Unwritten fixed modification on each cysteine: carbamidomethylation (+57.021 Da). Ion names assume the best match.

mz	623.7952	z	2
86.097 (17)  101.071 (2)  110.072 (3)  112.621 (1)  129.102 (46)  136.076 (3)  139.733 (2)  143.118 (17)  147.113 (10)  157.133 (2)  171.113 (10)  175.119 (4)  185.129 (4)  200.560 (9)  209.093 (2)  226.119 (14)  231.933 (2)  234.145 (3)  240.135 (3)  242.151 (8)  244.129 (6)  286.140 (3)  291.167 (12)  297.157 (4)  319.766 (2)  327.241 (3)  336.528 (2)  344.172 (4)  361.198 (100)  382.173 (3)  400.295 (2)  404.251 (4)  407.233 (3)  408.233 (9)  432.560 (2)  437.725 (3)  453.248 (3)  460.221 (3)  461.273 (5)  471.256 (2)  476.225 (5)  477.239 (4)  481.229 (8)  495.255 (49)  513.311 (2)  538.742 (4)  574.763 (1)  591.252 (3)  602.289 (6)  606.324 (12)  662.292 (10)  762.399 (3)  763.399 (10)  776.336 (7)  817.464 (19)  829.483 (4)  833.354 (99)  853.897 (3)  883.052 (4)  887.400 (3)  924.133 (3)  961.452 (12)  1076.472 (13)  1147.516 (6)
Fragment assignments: 175.119: y1 +R, 361.198: y2 +W, 476.225: y3 +D, 591.252: y4 +D, 662.292: y5 +A, 776.336: y6 +N, 833.354: y7 +G, 961.452: y8 +K, 481.229: y8²⁺, 1076.472: y9 +D, 538.742: y9²⁺, 1147.516: y10 +A, 171.113: b2 +VA, 286.140: b3 +D, 471.256: b5 +KG, 344.172: y2-NH3, 453.248: b5-H2O, 143.118: a2, 244.129: int(DK)
Rank 1: VADKGNADDWR (prob. 99%)
Mods: none | Mass error: +1.6 ppm | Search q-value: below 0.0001 | Protein: Glycine--tRNA ligase (glyQS, A0A0B7GZ58)

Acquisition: The sample: organism: Treponema phagedenis; material: cell pellet. The digestion used trypsin. Source instrument: Q Exactive.